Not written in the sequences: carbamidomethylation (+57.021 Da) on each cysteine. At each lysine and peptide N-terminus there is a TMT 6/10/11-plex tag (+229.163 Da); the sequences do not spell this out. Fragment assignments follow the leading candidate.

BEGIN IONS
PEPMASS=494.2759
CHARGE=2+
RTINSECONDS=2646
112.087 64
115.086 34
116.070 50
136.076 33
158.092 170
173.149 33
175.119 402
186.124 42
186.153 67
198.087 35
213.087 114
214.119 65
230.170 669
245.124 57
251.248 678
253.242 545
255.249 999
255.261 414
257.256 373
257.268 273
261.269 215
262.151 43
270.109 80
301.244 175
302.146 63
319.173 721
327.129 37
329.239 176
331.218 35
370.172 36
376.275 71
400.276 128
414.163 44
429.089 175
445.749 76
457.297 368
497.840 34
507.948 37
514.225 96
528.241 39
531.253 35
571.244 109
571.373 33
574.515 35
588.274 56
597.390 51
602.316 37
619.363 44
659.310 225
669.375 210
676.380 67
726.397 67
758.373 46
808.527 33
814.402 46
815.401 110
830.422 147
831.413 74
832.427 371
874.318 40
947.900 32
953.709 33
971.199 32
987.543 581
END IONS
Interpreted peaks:
- 112.087: Imm-R-NH3
- 158.092: y1-NH3
- 175.119: y1
- 230.170: cleaved tag
- 245.124: y2-NH3
- 262.151: y2
- 270.109: internal-GPD
- 301.244: a1
- 302.146: y3-NH3
- 319.173: y3
- 327.129: internal-GPDG
- 329.239: b1
- 400.276: b2
- 457.297: b3
- 514.225: y5-NH3
- 531.253: y5
- 571.244: y6-NH3
- 588.274: y6
- 659.310: y7
- 669.375: b5
- 726.397: b6
- 987.543: parent
Peptide call: VAGPDGSR (confidence 99%)
Modified residues: only the fixed ones | Formula: C38[13C]4H71N12[15N]O14 | Calculated mass: 986.5348 Da | Mass error: +2.5 ppm | Intensity explained: 44% | Bonds covered: 6 of 7 | Taxon: Cyprinodon variegatus | Peptide ends: one end was not made by the enzyme

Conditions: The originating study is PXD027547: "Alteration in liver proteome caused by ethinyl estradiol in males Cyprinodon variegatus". Organism of origin: Cyprinodon variegatus. Protease used: trypsin. MS used: LTQ Orbitrap Elite.